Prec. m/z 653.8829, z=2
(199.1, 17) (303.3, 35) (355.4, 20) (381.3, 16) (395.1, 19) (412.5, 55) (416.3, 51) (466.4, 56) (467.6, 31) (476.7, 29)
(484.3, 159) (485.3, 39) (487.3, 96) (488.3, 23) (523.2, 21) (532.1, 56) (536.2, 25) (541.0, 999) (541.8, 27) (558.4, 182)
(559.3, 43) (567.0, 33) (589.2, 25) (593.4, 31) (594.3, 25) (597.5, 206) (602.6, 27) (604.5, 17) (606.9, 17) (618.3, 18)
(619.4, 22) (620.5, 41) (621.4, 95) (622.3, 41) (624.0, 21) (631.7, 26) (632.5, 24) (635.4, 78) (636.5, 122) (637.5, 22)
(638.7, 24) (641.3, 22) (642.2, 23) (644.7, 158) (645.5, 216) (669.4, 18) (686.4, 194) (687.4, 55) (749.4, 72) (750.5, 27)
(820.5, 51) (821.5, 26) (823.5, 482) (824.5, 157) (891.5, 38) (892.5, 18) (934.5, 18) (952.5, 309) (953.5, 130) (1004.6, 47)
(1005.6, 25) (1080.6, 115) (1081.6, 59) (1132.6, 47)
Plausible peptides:
1. IIKEHQAAIQR: confident
Chemical formula: C57H99N19O16 | Calculated mass: 1305.7517 Da | Precursor mass error: -0.4 ppm | Share of listed intensity explained: 78% | Backbone bonds with an ion: 10 of 10 | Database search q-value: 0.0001 | Precursor neutral mass: 1305.751 Da
Peaks accounted for:
| m/z | ion |
|---|---|
| 303.3 | y2 |
| 416.3 | y3 |
| 487.3 | y4 |
| 558.4 | y5 |
| 686.4 | y6 |
| 823.5 | y7 |
| 952.5 | y8 |
| 1080.6 | y9 |
| 541.0 | y9²⁺ |
| 597.5 | y10²⁺ |
| 484.3 | b4 |
| 621.4 | b5 |
| 749.4 | b6 |
| 820.5 | b7 |
| 891.5 | b8 |
| 1004.6 | b9 |
| 1132.6 | b10 |
| 934.5 | y8-H2O |
| 466.4 | b4-H2O |
| 593.4 | a5 |
| 644.7 | precursor-H2O²⁺ |
| 485.3 | b4 13C |
| 488.3 | y4 13C |
| 559.3 | y5 13C |
| 622.3 | b5 13C |
| 687.4 | y6 13C |
| 750.5 | b6 13C |
| 821.5 | b7 13C |
| 824.5 | y7 13C |
| 892.5 | b8 13C |
| 953.5 | y8 13C |
| 1005.6 | b9 13C |
| 1081.6 | y9 13C |

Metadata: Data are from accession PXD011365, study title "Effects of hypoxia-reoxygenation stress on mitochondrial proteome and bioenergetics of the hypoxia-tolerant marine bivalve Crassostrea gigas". The material is from Magallana gigas. The sample: material: gill mitochondria; extract: phosphoprotein-enriched mitochondrial proteins. The protease here was trypsin. Fragment masses are of low resolution, good to about 0.5 m/z.